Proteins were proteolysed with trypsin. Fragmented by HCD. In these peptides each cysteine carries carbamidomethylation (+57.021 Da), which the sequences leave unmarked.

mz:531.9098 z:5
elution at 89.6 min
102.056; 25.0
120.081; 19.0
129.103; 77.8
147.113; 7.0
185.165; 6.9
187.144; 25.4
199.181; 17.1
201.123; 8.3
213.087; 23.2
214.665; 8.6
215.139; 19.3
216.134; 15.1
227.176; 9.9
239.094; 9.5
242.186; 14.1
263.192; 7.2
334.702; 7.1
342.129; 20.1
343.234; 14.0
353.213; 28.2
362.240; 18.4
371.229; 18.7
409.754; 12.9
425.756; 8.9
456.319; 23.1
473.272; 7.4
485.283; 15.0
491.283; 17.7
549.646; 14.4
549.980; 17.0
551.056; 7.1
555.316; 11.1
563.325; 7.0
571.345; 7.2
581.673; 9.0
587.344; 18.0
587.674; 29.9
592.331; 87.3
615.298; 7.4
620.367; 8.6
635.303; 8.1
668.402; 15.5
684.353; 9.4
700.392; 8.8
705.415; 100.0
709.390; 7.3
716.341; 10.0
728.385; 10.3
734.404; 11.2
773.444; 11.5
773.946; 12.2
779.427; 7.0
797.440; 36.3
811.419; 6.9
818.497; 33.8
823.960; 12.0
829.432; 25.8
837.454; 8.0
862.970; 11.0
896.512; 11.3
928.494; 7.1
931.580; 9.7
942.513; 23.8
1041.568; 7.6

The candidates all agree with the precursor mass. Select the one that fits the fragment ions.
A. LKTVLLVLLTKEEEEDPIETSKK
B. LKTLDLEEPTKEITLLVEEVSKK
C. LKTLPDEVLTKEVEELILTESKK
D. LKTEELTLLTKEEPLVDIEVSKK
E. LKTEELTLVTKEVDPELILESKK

(C)
Matched b and y ions stand at 7 for A, 7 for B, 24 for C, 5 for D and 6 for E.

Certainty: confident
Peaks accounted for:
ion	m/z
y6	705.415
y5	592.331
y1-H2O	129.103
b7	797.440
y7	818.497
y15(3+) isotope	587.674
y6(2+)	353.213
int TL-CO	187.144
imm(E)	102.056
int PD	213.087
b4	456.319
int PDE	342.129
int TL	215.139
y3	362.240
y15(3+)	587.344
y4	491.283
int LI-CO	199.181
y14(3+) isotope	549.980
b6	668.402
int SK	216.134
y14(3+)	549.646
b2	242.186
b3	343.234
y7(2+)	409.754
y13(2+) isotope	773.946
y14(2+)	823.960
y13(2+)	773.444
b8	896.512
b15(2+)	862.970
int LI	227.176
y8	931.580
y12-H2O(2+)	700.392
y16(3+)	620.367
y12(3+)	473.272
y12(2+)	709.390
b6(2+)	334.702
y1	147.113
b7-H2O	779.427